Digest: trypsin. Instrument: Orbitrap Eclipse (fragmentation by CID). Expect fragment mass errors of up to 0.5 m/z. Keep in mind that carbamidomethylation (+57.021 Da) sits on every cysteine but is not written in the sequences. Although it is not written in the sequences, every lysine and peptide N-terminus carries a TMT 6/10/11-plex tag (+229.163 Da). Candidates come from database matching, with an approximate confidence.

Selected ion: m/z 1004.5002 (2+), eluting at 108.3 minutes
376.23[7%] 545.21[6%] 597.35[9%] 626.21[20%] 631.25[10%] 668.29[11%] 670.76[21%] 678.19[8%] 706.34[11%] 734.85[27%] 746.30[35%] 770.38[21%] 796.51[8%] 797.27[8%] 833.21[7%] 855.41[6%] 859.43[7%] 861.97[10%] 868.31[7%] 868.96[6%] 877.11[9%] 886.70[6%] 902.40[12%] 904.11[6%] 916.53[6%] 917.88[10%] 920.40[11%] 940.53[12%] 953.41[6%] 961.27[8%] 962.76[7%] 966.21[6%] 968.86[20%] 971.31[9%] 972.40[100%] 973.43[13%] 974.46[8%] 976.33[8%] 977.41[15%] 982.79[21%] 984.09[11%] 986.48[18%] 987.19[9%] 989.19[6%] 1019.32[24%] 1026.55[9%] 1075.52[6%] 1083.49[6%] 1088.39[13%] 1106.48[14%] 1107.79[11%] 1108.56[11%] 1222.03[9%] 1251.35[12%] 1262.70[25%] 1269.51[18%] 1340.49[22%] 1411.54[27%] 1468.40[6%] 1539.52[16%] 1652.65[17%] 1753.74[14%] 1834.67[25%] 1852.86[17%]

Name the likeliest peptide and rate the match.
SWQDSSVSYAAGALTVH
Certainty: 99%
Other candidates: nothing close

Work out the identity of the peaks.
mz,ion
597.35,y6
668.29,y7 +A
902.40,y9 +YA
545.21,y11++ +VS
1262.70,y13 +SS
631.25,b3 +SWQ
746.30,b4 +D
833.21,b5 +S
920.40,b6 +S
1019.32,b7 +V
1106.48,b8 +S
1269.51,b9 +Y
1340.49,b10 +A
1411.54,b11 +A
1539.52,b13 +GA
1652.65,b14 +L
1753.74,b15 +T
1852.86,b16 +V
971.31,y10-H2O
1088.39,y11 or b8-H2O

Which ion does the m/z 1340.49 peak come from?
The peak at m/z 1340.49 belongs to b10, i.e. the first 10 residues (SWQDSSVSYA), charge 1+.

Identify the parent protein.
Protein MEMO1 (Memo1, Q91VH6), residues 281 to 297.

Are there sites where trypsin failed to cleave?
None present.